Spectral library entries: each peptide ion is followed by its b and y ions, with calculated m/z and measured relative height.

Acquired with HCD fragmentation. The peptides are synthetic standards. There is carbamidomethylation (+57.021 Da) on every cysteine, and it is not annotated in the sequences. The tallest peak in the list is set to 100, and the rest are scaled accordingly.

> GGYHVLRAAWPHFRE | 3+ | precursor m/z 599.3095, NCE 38
148.060;85 = y1+
226.119;43 = y3++
294.648;29 = y4++
304.162;12 = y2+
343.174;17 = y5++
392.217;24 = b7++
415.172;17 = b4+
427.735;16 = b8++
451.230;29 = y3+
463.254;19 = b9++
514.241;9 = b5+
556.293;34 = b10++
588.289;39 = y4+
641.844;38 = y10++
685.342;100 = y5+
691.378;86 = y11++
759.907;46 = y12++
925.500;21 = b9+
1013.495;14 = y8+

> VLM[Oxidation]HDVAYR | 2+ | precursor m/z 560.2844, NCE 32
175.119;16 = y1+
213.160;33 = b2+
338.182;8 = y2+
360.195;13 = b3+
380.690;58 = y6++
409.219;19 = y3+
454.208;88 = y7++
497.254;4 = b4+
508.288;36 = y4+
510.750;63 = y8++
612.281;8 = b5+
623.315;63 = y5+
711.349;4 = b6+
760.374;100 = y6+
782.387;4 = b7+
907.409;32 = y7+
1020.493;4 = y8+

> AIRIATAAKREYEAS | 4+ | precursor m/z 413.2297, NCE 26
106.050;74 = y1+
177.087;8 = y2+
185.128;10 = b2+
227.660;3 = b4++
263.179;6 = b5++
313.703;8 = b6++
341.230;14 = b3+
342.173;30 = y9+++
349.221;5 = b7++
448.930;3 = b12+++
454.314;18 = b4+
489.263;34 = y13+++
491.944;54 = b13+++
512.757;18 = y9++
515.623;100 = b14+++
525.351;20 = b5+
526.958;33 = y14+++
563.280;40 = y10++
591.359;4 = b11++
598.799;9 = y11++
626.398;13 = b6+
655.341;10 = y12++
672.891;4 = b12++
697.436;13 = b7+
737.412;32 = b13++
768.473;4 = b8+

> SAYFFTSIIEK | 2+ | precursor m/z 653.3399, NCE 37
147.113;100 = y1+
159.076;42 = b2+
276.155;46 = y2+
322.140;59 = b3+
389.239;55 = y3+
589.356;29 = y5+
690.403;52 = y6+
837.472;98 = y7+
984.540;46 = y8+

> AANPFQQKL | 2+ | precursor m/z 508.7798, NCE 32
132.102;7 = y1+
143.081;48 = b2+
257.124;30 = b3+
260.197;17 = y2+
332.195;1 = y5++
354.177;2 = b4+
380.721;59 = y6++
388.255;15 = y3+
437.743;8 = y7++
473.261;6 = y8++
501.246;27 = b5+
516.314;17 = y4+
663.382;25 = y5+
757.363;1 = b7+
760.435;100 = y6+
874.478;18 = y7+
885.458;3 = b8+
945.515;2 = y8+